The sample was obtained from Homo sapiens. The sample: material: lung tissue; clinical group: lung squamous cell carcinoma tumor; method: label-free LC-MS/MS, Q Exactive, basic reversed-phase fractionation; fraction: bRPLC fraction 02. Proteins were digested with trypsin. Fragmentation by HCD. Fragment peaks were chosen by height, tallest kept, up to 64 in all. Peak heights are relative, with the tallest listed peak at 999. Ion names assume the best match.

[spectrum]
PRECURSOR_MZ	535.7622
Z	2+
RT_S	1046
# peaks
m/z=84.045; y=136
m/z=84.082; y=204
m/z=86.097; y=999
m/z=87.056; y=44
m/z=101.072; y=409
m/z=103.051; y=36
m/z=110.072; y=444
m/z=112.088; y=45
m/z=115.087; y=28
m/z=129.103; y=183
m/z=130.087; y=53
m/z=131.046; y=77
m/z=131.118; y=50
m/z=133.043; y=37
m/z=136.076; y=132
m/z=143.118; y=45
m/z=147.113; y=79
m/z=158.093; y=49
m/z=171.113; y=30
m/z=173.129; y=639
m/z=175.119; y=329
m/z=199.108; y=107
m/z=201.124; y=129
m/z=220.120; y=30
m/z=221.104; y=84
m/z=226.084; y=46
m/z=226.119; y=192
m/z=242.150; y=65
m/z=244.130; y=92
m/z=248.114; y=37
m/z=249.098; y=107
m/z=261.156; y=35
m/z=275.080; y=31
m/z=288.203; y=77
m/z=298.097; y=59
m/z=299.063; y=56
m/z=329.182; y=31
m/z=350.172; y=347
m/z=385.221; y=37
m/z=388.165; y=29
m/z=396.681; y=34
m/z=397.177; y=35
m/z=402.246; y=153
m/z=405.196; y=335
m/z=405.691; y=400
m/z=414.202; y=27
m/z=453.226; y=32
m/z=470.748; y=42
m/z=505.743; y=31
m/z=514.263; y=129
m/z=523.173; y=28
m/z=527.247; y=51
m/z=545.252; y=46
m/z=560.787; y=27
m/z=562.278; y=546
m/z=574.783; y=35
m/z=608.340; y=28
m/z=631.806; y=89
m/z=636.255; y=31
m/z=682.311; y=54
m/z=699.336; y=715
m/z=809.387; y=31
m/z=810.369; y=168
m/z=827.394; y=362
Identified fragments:
m/z 175.119: y1
m/z 288.203: y2
m/z 402.246: y3
m/z 562.278: y4
m/z 699.336: y5
m/z 350.172: y5++
m/z 827.394: y6
m/z 414.202: y6++
m/z 470.748: y7++
m/z 131.046: b1
m/z 244.130: b2
m/z 158.093: y1-NH3
m/z 385.221: y3-NH3
m/z 545.252: y4-NH3
m/z 682.311: y5-NH3
m/z 810.369: y6-NH3
m/z 405.691: y6-NH3++
m/z 226.119: b2-H2O
m/z 103.051: a1
m/z 527.247: parent-NH3++
m/z 242.150: int IQ
m/z 275.080: int C(+57.02)N
m/z 298.097: int HC(+57.02)
m/z 388.165: int C(+57.02)NI
m/z 84.045: imm. Q-NH3
m/z 86.097: imm. L/I
m/z 87.056: imm. N
m/z 101.072: imm. Q
m/z 110.072: imm. H
m/z 112.088: imm. R-NH3
m/z 133.043: imm. C(cam)
Best hit: (+43.01)-SIQHC(+57.02)NIR
Confidence in the match: 99%
Mass error: +1.1 ppm | Cleavages seen: 7 of 7 | Protein match: Fibrillin-1 (FBN1, P35555) | Position in protein: 115-122 | Organism: Homo sapiens | Precursor neutral mass: 1069.510 Da | Order taken from the database: none